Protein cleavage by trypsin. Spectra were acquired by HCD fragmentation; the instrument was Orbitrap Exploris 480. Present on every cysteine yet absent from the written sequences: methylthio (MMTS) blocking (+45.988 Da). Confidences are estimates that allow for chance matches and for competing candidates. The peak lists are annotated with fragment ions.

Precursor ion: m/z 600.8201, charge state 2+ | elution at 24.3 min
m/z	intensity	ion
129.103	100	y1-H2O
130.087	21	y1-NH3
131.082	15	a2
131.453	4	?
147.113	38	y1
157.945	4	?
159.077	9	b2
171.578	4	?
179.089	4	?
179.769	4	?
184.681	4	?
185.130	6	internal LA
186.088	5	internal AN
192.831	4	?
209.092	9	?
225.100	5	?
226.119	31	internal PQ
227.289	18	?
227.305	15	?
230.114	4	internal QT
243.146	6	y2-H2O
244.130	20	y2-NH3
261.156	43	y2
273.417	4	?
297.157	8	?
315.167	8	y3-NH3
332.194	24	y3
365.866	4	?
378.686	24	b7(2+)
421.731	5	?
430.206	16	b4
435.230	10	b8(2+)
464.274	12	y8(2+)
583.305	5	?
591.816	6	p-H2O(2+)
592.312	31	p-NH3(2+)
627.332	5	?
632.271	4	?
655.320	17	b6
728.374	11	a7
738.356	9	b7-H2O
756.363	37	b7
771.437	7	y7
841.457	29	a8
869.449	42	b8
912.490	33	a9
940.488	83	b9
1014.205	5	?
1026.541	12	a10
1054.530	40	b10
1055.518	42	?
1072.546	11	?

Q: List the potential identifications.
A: {"SADRPQTLANK": "secure, 99%"}

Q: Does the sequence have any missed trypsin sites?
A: There are none.